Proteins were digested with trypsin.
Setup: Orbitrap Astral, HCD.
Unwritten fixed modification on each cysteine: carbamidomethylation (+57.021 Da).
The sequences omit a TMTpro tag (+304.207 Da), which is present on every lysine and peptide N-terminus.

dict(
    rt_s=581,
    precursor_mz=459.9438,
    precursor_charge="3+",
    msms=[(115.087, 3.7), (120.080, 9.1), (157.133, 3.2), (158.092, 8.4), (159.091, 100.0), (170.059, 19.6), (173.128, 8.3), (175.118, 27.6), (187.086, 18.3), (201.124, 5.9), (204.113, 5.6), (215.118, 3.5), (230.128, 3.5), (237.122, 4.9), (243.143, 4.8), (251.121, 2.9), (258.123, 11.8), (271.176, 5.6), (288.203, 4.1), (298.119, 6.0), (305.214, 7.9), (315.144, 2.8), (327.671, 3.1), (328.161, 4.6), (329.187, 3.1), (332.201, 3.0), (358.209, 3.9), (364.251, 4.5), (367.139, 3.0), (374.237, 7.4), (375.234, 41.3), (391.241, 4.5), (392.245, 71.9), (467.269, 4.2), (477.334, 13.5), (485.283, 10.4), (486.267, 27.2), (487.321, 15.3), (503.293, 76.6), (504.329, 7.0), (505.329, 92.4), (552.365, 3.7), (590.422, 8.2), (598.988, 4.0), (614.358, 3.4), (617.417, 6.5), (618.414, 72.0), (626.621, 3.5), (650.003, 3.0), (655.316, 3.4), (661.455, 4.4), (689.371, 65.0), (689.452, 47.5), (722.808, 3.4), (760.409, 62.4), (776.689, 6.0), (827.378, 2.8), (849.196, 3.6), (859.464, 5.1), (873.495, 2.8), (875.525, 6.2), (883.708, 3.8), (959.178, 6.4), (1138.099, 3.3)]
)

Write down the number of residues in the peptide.
9 residues long.

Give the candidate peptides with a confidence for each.
SLLAWQSLR
Assignment confidence: 0.99

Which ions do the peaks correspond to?
158.092 = y1-NH3; 159.091 = imm W; 173.128 = int. SL-CO; 175.118 = y1; 201.124 = int. SL; 230.128 = int. AW-CO; 243.143 = y4-H2O(2+); 258.123 = int. AW; 271.176 = y2-NH3; 288.203 = y2; 305.214 = intact tag; 315.144 = int. WQ; 358.209 = y3-NH3; 364.251 = a1; 375.234 = y3; 392.245 = b1; 477.334 = a2; 485.283 = y4-H2O; 486.267 = y4-NH3; 487.321 = b2-H2O; 503.293 = y4; 505.329 = b2; 590.422 = a3; 618.414 = b3; 661.455 = a4; 689.371 = y5; 689.452 = b4; 760.409 = y6; 873.495 = y7; 875.525 = b5

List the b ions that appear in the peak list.
b1, b2, b3, b4 and b5.

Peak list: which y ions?
y1, y2, y3, y4, y5, y6 and y7.

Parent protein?
Plectin (PLEC, Q15149), residues 1029 to 1037.

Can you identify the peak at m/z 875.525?
The ion b5 accounts for m/z 875.525: the first 5 residues (SLLAW), charge 1+.